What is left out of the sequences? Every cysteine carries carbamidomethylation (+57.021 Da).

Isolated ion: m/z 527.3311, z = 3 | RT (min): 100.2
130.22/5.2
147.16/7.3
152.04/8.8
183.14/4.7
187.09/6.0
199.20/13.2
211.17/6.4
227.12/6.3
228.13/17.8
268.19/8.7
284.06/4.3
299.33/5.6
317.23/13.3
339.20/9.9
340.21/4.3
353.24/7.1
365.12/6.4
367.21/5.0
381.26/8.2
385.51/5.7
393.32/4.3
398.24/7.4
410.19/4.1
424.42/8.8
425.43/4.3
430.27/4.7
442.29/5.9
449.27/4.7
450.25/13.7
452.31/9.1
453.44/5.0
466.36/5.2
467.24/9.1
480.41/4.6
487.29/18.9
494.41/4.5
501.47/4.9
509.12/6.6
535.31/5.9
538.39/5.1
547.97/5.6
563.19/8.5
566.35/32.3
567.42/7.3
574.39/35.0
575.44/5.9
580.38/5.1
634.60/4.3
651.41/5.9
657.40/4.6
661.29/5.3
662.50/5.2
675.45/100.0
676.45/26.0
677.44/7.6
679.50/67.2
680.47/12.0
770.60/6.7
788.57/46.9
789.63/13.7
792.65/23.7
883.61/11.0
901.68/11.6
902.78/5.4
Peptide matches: {"VQAPLGILLTSGLGLK": 0.99}
Elemental formula: C73H130N18O20 | Calculated monoisotopic mass: 1578.9709 Da | Precursor error: +0.4 ppm | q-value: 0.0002 | Residues whose order the peaks leave open: V1-Q2, A3-G6, G14-L15
Fragment assignments: 147.16 y1; 211.17 b2-NH3; 228.13 b2; 317.23 y3; 430.27 y4; 487.29 y5; 566.35 b6; 567.42 b6 13C; 574.39 y6; 575.44 y6 13C; 657.40 y7-H2O; 675.45 y7; 676.45 y7 13C; 679.50 b7; 680.47 b7 13C; 788.57 y8; 789.63 y8 13C; 792.65 b8; 883.61 y9-H2O; 901.68 y9; 902.78 y9 13C

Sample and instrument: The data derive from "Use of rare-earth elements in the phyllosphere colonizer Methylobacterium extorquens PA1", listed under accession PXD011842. The sample was sourced from Methylorubrum extorquens PA1. Sample details: strain: PA1; material: bacterial cells. Peptides were generated by digestion with trypsin. Acquired on Orbitrap Fusion with HCD. Fragment m/z values are accurate only to about 0.5.